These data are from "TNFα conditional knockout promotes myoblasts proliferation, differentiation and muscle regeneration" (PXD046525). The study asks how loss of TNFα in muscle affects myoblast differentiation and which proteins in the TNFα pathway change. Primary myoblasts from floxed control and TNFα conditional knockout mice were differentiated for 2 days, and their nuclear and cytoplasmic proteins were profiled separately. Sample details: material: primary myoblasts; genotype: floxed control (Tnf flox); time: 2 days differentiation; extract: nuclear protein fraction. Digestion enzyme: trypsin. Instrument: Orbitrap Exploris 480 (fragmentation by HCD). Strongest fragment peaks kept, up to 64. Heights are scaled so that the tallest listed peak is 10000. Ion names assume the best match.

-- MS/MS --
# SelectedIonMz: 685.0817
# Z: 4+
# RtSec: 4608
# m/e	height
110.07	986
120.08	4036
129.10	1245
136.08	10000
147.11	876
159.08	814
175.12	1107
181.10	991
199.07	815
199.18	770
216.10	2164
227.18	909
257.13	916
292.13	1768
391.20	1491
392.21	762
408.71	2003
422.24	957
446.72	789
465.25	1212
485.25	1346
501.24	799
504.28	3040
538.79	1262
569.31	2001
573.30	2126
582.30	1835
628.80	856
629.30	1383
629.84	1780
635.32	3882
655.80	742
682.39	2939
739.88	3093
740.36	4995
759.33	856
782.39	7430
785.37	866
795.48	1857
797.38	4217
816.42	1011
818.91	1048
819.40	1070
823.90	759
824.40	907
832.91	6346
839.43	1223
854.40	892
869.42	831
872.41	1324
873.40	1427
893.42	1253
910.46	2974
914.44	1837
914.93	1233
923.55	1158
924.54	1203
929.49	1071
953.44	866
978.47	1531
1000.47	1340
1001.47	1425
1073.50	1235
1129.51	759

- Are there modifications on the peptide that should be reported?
  Yes. Present: deamidation on N14.

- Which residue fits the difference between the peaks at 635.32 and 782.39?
  Observed difference: 147.07. Matching residue: phenylalanine (F). Residue mass: 147.07.

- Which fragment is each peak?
  - 175.12: y1 +R
- 391.20: y3 +TD
- 504.28: y4 +L
- 635.32: y5 +M
- 782.39: y6 +F
- 910.46: y7 +Q
- 1073.50: y8 +Y
- 485.25: b4
- 582.30: b5 +P
- 816.42: b7 +PH
- 408.71: b7++
- 929.49: b8 +I
- 465.25: b8++
- 538.79: b9++ +F
- 739.88: b13++
- 797.38: b14++ +N(deam)
- 832.91: b15++ +A
- 914.44: b16++ +Y
- 978.47: b17++ +Q
- 893.42: y7-NH3
- 446.72: y7-H2O++
- 573.30: b10-H2O++
- 629.84: b11-H2O++
- 823.90: b15-H2O++
- 824.40: b15-NH3++
- 292.13: int. YQ
- 110.07: imm(H)
- 120.08: imm(F)
- 136.08: imm(Y)

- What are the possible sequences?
  RQEAPPHIFSISDN(deam)AYQFMLTDR (confidence 85%)

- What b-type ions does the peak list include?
  b4, b5, b7, b8, b9, b13, b14, b15, b16 and b17.

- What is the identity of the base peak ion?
  m/z 136.08 represents imm(Y), namely the immonium ion of tyrosine.

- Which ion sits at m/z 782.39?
  m/z 782.39 is identified as y6, representing the last 6 residues (FMLTDR), charge 1+.

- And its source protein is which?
  Myosin-2 (Myh2, G3UW82), residues 148 to 170; the same sequence is also encoded elsewhere (other genes: 5).